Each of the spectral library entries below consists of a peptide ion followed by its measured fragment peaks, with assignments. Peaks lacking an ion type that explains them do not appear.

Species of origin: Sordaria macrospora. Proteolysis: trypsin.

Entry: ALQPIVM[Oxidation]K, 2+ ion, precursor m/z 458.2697
productMz:72.081; I:0.163; annotation:imm. V,
productMz:84.045; I:0.279; annotation:imm. Q-NH3,
productMz:84.081; I:0.201; annotation:imm. K-NH3,
productMz:86.097; I:0.821; annotation:imm. L/I,
productMz:101.071; I:0.951; annotation:imm. Q,
productMz:129.102; I:0.236; annotation:y1-H2O,
productMz:130.086; I:0.095; annotation:y1-NH3,
productMz:147.113; I:0.188; annotation:y1,
productMz:157.134; I:1.000; annotation:a2,
productMz:183.149; I:0.070; annotation:internal PI-CO,
productMz:185.128; I:0.442; annotation:b2,
productMz:211.144; I:0.109; annotation:internal PI,
productMz:230.150; I:0.074; annotation:y2-CH4SO,
productMz:242.150; I:0.079; annotation:internal LQ,
productMz:247.109; I:0.049; annotation:internal VM[Oxidation],
productMz:276.136; I:0.042; annotation:y2-H2O,
productMz:294.147; I:0.332; annotation:y2,
productMz:302.180; I:0.061; annotation:y5++,
productMz:310.213; I:0.094; annotation:internal PIV,
productMz:313.186; I:0.096; annotation:b3,
productMz:329.218; I:0.103; annotation:y3-CH4SO,
productMz:442.300; I:0.044; annotation:y4-CH4SO,
productMz:506.303; I:0.087; annotation:y4,
productMz:539.354; I:0.504; annotation:y5-CH4SO,
productMz:603.353; I:0.786; annotation:y5,
productMz:714.381; I:0.145; annotation:y6-NH3
Reliability: 0.99

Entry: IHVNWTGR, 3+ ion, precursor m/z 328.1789
productMz:72.081; I:0.058; annotation:imm. V,
productMz:74.061; I:0.207; annotation:imm. T,
productMz:86.097; I:0.400; annotation:imm. L/I,
productMz:110.071; I:0.280; annotation:imm. H,
productMz:158.092; I:0.119; annotation:y1-NH3,
productMz:175.119; I:0.192; annotation:y1,
productMz:209.139; I:0.119; annotation:internal HV-CO,
productMz:215.115; I:0.134; annotation:y2-NH3,
productMz:223.155; I:0.083; annotation:a2,
productMz:232.141; I:1.000; annotation:y2,
productMz:237.134; I:0.158; annotation:internal HV,
productMz:251.150; I:0.589; annotation:b2,
productMz:251.623; I:0.036; annotation:y4-NH3++,
productMz:315.179; I:0.020; annotation:y3-H2O,
productMz:333.189; I:0.582; annotation:y3,
productMz:350.219; I:0.241; annotation:b3,
productMz:351.177; I:0.036; annotation:internal HVN,
productMz:436.266; I:0.021; annotation:a4,
productMz:464.263; I:0.137; annotation:b4,
productMz:650.346; I:0.029; annotation:b5
Reliability: 0.99